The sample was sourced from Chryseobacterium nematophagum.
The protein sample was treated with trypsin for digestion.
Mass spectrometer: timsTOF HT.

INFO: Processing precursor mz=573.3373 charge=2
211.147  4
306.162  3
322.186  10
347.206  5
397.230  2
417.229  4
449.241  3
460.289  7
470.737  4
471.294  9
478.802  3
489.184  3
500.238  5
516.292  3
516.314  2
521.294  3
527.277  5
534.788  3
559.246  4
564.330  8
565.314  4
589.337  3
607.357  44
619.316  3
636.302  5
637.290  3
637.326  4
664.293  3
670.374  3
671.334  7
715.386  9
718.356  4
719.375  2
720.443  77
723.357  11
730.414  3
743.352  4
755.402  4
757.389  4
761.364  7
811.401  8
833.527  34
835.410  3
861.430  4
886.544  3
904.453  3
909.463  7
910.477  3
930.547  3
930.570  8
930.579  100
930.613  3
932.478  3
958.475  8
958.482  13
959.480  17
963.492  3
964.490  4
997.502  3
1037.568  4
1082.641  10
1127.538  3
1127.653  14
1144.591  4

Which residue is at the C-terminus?
Arginine, R.

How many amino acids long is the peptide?
The peptide has 10 residues.

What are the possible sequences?
NTPIIFLTAR
Match probability: 0.99
Competing matches: -

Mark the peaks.
| m/z | ion |
|---|---|
| 211.147 | int. PI |
| 347.206 | y3 |
| 460.289 | y4 |
| 516.314 | y9++ |
| 564.330 | precursor-H2O++ |
| 607.357 | y5 |
| 720.443 | y6 |
| 833.527 | y7 |
| 930.579 | y8 |